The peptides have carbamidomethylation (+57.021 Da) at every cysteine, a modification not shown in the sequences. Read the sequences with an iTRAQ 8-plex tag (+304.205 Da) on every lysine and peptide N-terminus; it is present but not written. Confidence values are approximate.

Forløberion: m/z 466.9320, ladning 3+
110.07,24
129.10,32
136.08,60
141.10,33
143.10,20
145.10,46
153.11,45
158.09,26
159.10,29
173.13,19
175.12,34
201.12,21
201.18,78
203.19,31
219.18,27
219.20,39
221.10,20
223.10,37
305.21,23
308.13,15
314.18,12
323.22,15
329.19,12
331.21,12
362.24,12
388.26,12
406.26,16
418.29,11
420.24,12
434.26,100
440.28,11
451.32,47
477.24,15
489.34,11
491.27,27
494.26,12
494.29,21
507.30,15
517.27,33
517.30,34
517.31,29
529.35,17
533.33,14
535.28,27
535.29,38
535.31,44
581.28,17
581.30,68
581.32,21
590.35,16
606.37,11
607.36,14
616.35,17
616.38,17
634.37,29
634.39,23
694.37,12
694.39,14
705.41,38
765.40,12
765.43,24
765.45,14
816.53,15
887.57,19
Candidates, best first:
#1 ETVALSYGVR (prob. 99%)
Theoretical neutral mass: 1397.7821 Da | Mass error: -5.7 ppm | Matched intensity: 34% | Bond coverage: 7 of 9 | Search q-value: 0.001 | Residues the ladder does not order: S6-Y7, G8-V9
Matched peaks: b1+ 434.26 | y5+ 581.30 | Imm-Y 136.08 | b4+ 705.41 | b2+ 535.29 | b2-H2O+ 517.30 | y1+ 175.12 | b3+ 634.37 | y1-NH3+ 158.09 | y7+ 765.43 | tag ion 305.21 | a1+ 406.26 | internal SYG 308.13 | y4-NH3+ 477.24 | y6+ 694.39 | y3-NH3+ 314.18 | y3+ 331.21 | a3+ 606.37

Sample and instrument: Origin (species): Arachis hypogaea. Conditions of this sample: run type: fraction series; material: shell; extract: high-pH reversed-phase peptide fraction; itraq channels: mixed treatment conditions. The sample was digested using trypsin. The mass spectrometer was TripleTOF 5600.